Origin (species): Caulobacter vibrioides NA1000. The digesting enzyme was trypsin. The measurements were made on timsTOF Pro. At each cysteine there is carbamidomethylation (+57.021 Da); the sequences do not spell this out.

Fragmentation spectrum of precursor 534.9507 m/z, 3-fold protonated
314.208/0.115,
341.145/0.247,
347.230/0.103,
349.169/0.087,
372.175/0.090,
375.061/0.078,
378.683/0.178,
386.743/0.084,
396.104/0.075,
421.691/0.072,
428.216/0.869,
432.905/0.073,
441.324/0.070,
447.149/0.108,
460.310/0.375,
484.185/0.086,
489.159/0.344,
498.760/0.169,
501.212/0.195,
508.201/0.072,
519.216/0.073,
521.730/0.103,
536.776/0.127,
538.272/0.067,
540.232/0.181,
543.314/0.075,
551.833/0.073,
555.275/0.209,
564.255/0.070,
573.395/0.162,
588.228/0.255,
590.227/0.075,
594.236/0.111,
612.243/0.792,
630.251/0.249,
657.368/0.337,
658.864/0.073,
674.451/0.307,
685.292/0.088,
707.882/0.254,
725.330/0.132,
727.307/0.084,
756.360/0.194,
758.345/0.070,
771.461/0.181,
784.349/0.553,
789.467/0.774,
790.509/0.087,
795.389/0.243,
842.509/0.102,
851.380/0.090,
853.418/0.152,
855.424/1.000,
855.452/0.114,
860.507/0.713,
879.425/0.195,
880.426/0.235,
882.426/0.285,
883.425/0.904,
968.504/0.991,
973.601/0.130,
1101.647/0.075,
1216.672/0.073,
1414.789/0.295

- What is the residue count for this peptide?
  Its length is 15 residues.

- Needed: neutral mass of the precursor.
  First m/z − 1.00728, then × 3: 1601.830 Da.

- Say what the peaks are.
  314.208 int LIS | 341.145 int PDQ | 347.230 y3+ | 460.310 y4+ | 484.185 b5-H2O+ | 573.395 y5+ | 612.243 b6-H2O+ | 630.251 b6+ | 657.368 y12++ | 674.451 y6+ | 707.882 y13++ | 725.330 b7-H2O+ | 771.461 y7-H2O+ | 789.467 y7+ | 842.509 y8-H2O+ | 860.507 y8+ | 973.601 y9+ | 1101.647 y10+ | 1216.672 y11+ | 1414.789 y13+

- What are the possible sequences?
  GMTPDQLADTLISLK (99%)

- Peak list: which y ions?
  y3, y4, y5, y6, y7, y8, y9, y10, y11, y12 and y13.

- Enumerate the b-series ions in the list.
  b6.

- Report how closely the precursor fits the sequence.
  A theoretical m/z of 534.9518 puts the error at -2.0 ppm.

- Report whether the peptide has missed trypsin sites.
  No missed sites.